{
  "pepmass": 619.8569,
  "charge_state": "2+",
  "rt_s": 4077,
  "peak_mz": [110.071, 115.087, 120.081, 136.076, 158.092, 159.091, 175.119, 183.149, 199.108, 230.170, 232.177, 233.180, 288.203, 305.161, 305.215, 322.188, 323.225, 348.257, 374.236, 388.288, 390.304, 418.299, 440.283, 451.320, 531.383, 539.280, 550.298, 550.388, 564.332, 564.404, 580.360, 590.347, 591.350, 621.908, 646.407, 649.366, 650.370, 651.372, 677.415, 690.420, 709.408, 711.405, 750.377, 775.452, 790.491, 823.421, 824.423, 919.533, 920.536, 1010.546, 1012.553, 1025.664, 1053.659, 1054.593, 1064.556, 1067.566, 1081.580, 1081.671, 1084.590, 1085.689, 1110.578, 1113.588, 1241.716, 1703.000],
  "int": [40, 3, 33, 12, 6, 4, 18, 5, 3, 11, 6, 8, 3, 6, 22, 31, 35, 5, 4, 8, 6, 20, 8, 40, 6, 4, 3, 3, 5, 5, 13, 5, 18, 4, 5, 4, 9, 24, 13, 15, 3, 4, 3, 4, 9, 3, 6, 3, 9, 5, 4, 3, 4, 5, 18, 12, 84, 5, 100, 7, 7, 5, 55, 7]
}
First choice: (+304.21)-IGDVVEFR, near certain
Modifications: a TMTpro tag on the N-terminus
Theoretical neutral mass: 1237.6991 Da
Precursor mass error: +0.1 ppm
Cleavages seen: 5 of 7
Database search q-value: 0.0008
Order not fixed by the main ion series: G2-D3, V5-E6
Assigned peaks: 120.081 = F immonium, 158.092 = y1-NH3, 175.119 = y1, 305.161 = y2-NH3, 305.215 = whole tag, 322.188 = y2, 390.304 = a1, 418.299 = b1, 550.298 = y4, 590.347 = b3, 649.366 = y5

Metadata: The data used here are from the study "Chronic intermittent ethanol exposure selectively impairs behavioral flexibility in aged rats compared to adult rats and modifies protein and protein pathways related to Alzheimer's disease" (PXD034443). The sample derives from Rattus norvegicus. Experimental condition: material: hippocampus; time: aged (70 weeks old at start); tmt mix: ethanol gavage and water gavage rats; fraction: 24. Protein digestion was performed with trypsin. The spectra were recorded on Q Exactive HF.